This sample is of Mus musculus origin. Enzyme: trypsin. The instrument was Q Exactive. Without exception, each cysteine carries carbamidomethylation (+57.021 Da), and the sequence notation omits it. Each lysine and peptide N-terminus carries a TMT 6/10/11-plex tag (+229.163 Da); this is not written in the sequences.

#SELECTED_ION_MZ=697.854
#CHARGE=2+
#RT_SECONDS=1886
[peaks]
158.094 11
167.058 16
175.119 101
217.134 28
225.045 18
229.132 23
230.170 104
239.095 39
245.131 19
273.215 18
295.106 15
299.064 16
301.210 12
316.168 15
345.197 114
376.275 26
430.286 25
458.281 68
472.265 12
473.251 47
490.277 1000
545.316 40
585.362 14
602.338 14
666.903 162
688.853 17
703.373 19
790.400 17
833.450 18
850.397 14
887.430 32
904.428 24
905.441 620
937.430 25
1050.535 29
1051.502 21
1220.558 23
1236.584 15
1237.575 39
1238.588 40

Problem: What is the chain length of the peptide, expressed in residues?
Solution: 11 amino acid residues.

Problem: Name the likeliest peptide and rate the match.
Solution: DISGTSDPFAR
Chance of being right: 0.99

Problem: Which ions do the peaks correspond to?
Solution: y4 (490.277) | b7 (905.441) | b1 (345.197) | tag ion (230.170) | y1 (175.119) | b2 (458.281) | y4-NH3 (473.251) | b3 (545.316) | b7-H2O (887.430) | y10 (1050.535) | int(PF-CO) (217.134) | a2 (430.286) | y9 (937.430) | y2-NH3 (229.132) | b5 (703.373) | int(PF) (245.131) | precursor-H2O++ (688.853) | b6 (790.400) | int(PFA) (316.168) | y8 (850.397) | b4 (602.338) | y4-H2O (472.265) | y1-NH3 (158.094)